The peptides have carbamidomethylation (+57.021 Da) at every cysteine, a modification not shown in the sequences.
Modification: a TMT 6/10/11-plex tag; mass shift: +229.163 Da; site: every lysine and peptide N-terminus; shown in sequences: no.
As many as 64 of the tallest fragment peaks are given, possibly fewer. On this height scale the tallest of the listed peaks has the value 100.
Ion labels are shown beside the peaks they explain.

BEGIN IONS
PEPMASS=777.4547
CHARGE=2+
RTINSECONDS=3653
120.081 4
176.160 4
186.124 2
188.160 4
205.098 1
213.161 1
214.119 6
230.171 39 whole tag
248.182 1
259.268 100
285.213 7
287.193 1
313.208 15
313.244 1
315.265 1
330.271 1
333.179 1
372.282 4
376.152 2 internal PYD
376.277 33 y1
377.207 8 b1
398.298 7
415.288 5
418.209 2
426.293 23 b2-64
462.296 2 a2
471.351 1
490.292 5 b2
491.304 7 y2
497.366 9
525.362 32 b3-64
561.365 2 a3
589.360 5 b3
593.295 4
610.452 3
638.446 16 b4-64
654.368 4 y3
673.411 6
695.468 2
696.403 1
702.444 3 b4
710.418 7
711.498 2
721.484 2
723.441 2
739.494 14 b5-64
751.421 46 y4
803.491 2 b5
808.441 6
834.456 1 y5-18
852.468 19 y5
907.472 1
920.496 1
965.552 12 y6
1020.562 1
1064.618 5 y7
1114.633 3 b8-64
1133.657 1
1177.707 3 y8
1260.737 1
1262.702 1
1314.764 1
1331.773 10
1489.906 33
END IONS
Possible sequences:
- M(ox)LVITPYDK (prob. 0.99)
Mods: oxidation on M1; Precursor mass error: +0.5 ppm; Matched intensity: 51%; Bonds covered: 8 of 8; From protein: Ribosome-recycling factor (frr, P81101); Residues: 64-72; Protein's organism: Bacillus subtilis; Residues whose order the peaks leave open: none

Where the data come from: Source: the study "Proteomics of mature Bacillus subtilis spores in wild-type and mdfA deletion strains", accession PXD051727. Sampled organism(s): Bacillus subtilis PY79. Sample conditions: strain: PY79; material: mature spores; extract: high pH reversed-phase peptide fraction; fraction: 5. Cleavage enzyme: trypsin. Spectrometer: Orbitrap Fusion.